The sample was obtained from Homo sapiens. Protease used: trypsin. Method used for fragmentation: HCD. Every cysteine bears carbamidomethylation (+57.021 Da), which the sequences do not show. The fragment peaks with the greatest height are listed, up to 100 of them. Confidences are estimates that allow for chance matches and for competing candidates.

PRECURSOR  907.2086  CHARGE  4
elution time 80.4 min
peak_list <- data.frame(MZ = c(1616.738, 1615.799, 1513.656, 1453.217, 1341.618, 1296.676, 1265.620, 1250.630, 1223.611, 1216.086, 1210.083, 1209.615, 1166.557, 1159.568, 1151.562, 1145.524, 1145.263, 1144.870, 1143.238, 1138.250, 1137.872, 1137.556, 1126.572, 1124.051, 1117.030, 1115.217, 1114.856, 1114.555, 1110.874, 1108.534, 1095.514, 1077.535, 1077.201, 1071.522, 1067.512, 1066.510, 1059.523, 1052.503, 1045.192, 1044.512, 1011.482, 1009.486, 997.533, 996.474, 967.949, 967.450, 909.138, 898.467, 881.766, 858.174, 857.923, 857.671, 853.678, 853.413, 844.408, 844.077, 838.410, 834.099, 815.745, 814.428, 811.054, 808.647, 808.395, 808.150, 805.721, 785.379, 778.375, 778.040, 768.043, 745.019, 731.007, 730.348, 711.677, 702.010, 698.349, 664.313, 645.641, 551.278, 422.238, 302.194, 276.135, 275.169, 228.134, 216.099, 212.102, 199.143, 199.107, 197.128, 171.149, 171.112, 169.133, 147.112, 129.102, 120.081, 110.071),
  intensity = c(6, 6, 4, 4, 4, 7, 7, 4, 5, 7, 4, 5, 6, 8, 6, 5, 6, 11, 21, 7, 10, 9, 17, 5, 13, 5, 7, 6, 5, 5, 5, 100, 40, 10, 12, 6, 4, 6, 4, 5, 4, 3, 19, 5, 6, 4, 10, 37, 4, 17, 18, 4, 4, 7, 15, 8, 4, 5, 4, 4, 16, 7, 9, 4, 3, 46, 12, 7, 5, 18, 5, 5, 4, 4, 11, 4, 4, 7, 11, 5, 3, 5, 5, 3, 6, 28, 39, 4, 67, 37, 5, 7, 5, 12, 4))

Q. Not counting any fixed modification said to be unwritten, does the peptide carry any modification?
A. Nope.

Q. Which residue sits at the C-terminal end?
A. K, lysine.

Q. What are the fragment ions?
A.
147.112 → y1 +K
275.169 → y2 +Q
422.238 → y3 +F
551.278 → y4 +E
698.349 → y5 +F
785.379 → y6 +S
898.467 → y7 +L
997.533 → y8 +V
1126.572 → y9 +E
1296.676 → y11 +GL
1067.512 → y18²⁺
1124.051 → y19²⁺ +L
1159.568 → y20²⁺ +A
1077.201 → y29³⁺
1110.874 → y30³⁺ +T
1143.238 → y31³⁺ +P
857.671 → y31⁴⁺
199.143 → b2 +VV
1209.615 → b12
1250.630 → b24²⁺
129.102 → y1-H2O
171.149 → a2
110.071 → immonium H
120.081 → immonium F
1077.535 → y29³⁺+i

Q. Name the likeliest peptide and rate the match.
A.
#1 VVPTPNNGSTELVALHRNEGEDGLEVLSFEFQK | 0.99